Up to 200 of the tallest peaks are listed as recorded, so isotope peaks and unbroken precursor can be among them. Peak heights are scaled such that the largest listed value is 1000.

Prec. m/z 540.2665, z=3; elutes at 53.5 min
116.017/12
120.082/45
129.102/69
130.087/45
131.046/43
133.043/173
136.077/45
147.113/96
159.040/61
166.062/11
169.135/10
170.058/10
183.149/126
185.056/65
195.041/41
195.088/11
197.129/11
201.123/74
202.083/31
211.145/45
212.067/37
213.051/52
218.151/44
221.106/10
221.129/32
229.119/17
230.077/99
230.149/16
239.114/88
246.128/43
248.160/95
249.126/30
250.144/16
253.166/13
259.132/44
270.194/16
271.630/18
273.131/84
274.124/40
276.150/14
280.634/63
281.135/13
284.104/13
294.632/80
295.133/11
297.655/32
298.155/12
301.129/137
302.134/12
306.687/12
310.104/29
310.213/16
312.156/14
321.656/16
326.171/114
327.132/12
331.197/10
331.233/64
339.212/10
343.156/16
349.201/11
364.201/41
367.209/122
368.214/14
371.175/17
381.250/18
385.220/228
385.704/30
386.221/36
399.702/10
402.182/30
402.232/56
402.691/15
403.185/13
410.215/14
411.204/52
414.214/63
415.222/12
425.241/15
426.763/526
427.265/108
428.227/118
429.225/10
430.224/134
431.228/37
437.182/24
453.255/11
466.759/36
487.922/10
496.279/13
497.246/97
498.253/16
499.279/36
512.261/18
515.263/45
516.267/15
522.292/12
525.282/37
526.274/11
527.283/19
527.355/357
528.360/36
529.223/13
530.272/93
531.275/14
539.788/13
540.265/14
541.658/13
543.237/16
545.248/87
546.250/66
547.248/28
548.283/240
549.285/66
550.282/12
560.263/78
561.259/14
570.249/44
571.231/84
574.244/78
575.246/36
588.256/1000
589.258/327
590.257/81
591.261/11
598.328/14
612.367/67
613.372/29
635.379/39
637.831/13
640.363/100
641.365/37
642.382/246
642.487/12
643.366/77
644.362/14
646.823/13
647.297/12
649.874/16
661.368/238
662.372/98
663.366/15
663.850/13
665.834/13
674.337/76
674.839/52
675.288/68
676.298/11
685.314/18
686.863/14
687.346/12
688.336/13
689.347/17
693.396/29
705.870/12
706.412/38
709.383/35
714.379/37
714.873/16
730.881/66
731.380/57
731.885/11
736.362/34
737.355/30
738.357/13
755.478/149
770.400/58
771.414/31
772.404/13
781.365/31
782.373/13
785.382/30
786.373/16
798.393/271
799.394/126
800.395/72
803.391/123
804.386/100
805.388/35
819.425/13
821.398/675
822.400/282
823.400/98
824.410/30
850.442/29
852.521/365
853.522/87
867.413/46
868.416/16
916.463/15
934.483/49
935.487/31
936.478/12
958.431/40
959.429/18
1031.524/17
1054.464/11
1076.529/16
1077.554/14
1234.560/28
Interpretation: (carb)-DLRC(cam)PLC(cam)LYHTK (confident)
PTMs: carbamylation on the N-terminus, carbamidomethylation on C4 and carbamidomethylation on C7; Calculated monoisotopic mass: 1617.7756 Da; Precursor error: +1.3 ppm; Matched intensity: 57%; Bonds covered: 11 of 11; Protein match: Zinc finger protein 462 (ZNF462, Q96JM2); Location: 2253-2264; Organism: Homo sapiens; Neutral mass: 1617.778 Da; Order not fixed by the main ion series: none
Peak annotations: [(588.256, "b4"), (821.398, "y6"), (589.258, "b4 iso1"), (822.400, "y6 iso1"), (798.393, "b6"), (548.283, "y4"), (661.368, "y5"), (385.220, "y3"), (133.043, "imm(C(cam))"), (301.129, "YH internal"), (430.224, "LRC(cam) internal"), (799.394, "b6 iso1"), (183.149, "PL-CO internal"), (803.391, "y6-H2O"), (367.209, "y3-H2O"), (428.227, "b3"), (662.372, "y5 iso1"), (823.400, "y6 iso2"), (147.113, "y1"), (248.160, "y2"), (530.272, "y4-H2O"), (239.114, "HT internal"), (571.231, "b4-NH3"), (590.257, "b4 iso2"), (294.632, "b4^2+"), (574.244, "C(cam)LYH internal"), (560.263, "a4"), (674.337, "y10^2+"), (800.395, "b6 iso2"), (129.102, "y1-H2O"), (549.285, "y4 iso1"), (730.881, "y11^2+"), (414.214, "LYH internal"), (159.040, "b1"), (770.400, "a6"), (731.380, "y11^2+ iso1"), (674.839, "y10^2+ iso1"), (411.204, "y6^2+"), (934.483, "y7"), (515.263, "LYHT internal"), (211.145, "PL internal"), (136.077, "imm(Y)"), (130.087, "y1-NH3"), (570.249, "b4-H2O"), (246.128, "LC(cam)-CO internal"), (131.046, "a1"), (274.124, "LC(cam) internal"), (958.431, "b7"), (431.228, "LRC(cam) internal iso1"), (386.221, "y3 iso1"), (575.246, "C(cam)LYH internal iso1"), (935.487, "y7 iso1"), (781.365, "b6-NH3"), (824.410, "y6 iso3"), (685.314, "b5"), (959.429, "b7 iso1"), (371.175, "C(cam)PL internal"), (343.156, "b5^2+"), (230.149, "y2-H2O"), (270.194, "LR internal"), (402.691, "y6-NH3^2+"), (516.267, "LYHT internal iso1"), (916.463, "y7-H2O"), (368.214, "y3-H2O iso1"), (410.215, "b3-H2O"), (531.275, "y4-H2O iso1"), (540.265, "parent^3+"), (782.373, "b6-NH3 iso1"), (302.134, "YH internal iso1"), (591.261, "b4 iso3"), (731.885, "y11^2+ iso2"), (295.133, "b4^2+ iso1"), (221.106, "HT-H2O internal"), (399.702, "b6^2+")]

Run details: The sample under study is from Homo sapiens. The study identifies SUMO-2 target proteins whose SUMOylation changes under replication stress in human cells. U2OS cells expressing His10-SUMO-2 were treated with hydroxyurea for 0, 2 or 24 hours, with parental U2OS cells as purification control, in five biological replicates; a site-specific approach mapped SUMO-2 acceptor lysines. Sample details: strain: U2OS; treatment: untreated; time: 0 h; extract: His10-SUMO-2 conjugate purification (denaturing). Enzyme used for proteolysis: trypsin. Fragmentation mode: HCD.